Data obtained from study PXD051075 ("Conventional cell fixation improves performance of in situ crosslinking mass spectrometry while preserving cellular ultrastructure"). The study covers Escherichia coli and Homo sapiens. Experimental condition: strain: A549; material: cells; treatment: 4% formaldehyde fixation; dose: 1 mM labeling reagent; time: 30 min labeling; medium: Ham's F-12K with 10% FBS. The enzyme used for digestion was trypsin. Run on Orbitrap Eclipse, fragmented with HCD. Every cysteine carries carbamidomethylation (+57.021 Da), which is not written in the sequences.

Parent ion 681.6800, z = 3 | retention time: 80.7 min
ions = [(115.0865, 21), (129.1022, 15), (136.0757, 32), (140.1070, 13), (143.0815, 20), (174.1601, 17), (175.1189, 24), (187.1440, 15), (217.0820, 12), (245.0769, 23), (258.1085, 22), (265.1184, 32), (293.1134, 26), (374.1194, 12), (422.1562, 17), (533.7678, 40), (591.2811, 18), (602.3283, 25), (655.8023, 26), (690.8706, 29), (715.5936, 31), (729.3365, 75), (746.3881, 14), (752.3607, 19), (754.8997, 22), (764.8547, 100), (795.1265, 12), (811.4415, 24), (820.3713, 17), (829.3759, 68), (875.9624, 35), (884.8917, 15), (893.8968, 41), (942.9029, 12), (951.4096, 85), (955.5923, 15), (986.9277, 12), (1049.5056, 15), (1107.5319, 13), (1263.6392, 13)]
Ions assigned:
- 175.1189: y1
- 690.8706: y12^2+
- 754.8997: y13^2+
- 811.4415: y14^2+
- 875.9624: y15^2+
- 293.1134: b2
- 422.1562: b3
- 746.3881: y13-NH3^2+
- 265.1184: a2
- 136.0757: imm. Y
Suggested sequence: YEELQSLAGK[+56.0262]HGDDLRR, very low
Observed mass: 2042.018 Da